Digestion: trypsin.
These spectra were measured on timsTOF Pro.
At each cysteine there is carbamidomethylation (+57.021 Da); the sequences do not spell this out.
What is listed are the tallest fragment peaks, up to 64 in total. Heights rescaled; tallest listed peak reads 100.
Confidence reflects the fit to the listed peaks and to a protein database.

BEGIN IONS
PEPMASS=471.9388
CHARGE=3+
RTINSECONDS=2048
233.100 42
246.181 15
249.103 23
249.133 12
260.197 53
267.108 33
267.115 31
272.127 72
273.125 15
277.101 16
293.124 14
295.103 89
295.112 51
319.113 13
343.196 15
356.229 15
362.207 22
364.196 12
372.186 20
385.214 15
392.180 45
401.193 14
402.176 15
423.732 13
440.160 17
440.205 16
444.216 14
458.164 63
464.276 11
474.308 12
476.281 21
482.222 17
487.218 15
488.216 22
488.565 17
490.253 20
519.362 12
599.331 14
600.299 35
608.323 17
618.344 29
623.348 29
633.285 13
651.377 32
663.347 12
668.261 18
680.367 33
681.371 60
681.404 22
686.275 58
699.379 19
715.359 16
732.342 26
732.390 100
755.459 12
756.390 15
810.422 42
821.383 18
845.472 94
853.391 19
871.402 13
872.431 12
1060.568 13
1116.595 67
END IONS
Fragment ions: 246.181 [y2]; 490.253 [y4]; 618.344 [y5]; 732.390 [y6]; 845.472 [y7]; 1116.595 [y10]; 608.323 [y11++]; 343.196 [y3-H2O]; 715.359 [y6-NH3]; 599.331 [y11-H2O++]; 356.229 [internal-LNK]; 372.186 [internal-NKE]; 487.218 [internal-NKED]
Match: VVVGDVLNKEDVK
ID confidence: very strong
Elemental formula: C62H108N16O21
Monoisotopic mass: 1412.7875 Da
Error: +5.0 ppm
Share of listed intensity explained: 25%
Bonds covered: 7 of 12
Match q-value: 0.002
Neutral mass: 1412.795 Da
Order taken from the database: G4-V6, E10-D11, V12-K13